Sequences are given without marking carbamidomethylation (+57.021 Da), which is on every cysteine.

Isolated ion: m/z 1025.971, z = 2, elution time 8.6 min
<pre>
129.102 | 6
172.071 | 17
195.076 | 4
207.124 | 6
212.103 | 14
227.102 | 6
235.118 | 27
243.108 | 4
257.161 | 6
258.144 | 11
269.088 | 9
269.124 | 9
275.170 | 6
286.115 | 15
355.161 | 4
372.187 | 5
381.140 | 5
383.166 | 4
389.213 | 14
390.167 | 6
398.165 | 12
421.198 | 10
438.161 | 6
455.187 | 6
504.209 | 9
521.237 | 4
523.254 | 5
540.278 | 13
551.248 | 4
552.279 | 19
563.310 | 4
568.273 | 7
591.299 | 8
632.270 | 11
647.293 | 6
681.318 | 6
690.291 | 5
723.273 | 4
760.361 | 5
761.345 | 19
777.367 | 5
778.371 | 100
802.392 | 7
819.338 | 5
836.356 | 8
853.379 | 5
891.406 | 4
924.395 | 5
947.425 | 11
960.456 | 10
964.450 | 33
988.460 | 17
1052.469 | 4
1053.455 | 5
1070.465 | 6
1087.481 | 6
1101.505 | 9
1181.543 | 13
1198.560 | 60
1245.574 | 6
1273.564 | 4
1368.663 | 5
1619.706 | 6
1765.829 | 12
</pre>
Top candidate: NGNPNGEGLPHWPEYNQK
Certainty: firm
PTMs: none; Share of listed intensity explained: 79%; Bonds covered: 12 of 17; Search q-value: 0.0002; Measured neutral mass: 2049.927 Da
Ion assignments: 129.102 -> y1-H2O; 172.071 -> b2; 207.124 -> PH-CO internal; 212.103 -> NP internal; 227.102 -> PE internal; 235.118 -> PH internal; 243.108 -> NQ internal; 257.161 -> y2-H2O; 258.144 -> y2-NH3; 269.088 -> b3-NH3; 269.124 -> GNP internal; 275.170 -> y2; 286.115 -> b3; 372.187 -> y3-NH3; 383.166 -> b4; 389.213 -> y3; 390.167 -> PEY internal; 398.165 -> PNGE internal; 421.198 -> PHW internal; 455.187 -> PNGEG internal; 504.209 -> PEYN internal; 552.279 -> y4; 568.273 -> PNGEGL internal; 647.293 -> PHWPE internal; 681.318 -> y5; 723.273 -> b8-NH3; 760.361 -> y6-H2O; 761.345 -> y6-NH3; 778.371 -> y6; 836.356 -> b9-NH3; 853.379 -> b9; 947.425 -> y7-NH3; 964.450 -> y7; 1070.465 -> b11-NH3; 1087.481 -> b11; 1101.505 -> y8; 1181.543 -> y9-NH3; 1198.560 -> y9; 1245.574 -> a12; 1273.564 -> b12; 1368.663 -> y11; 1765.829 -> y15

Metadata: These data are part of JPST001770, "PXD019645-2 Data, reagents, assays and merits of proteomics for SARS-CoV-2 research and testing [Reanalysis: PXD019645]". The peptides come from proteins digested with trypsin. The data come from Orbitrap Fusion Lumos.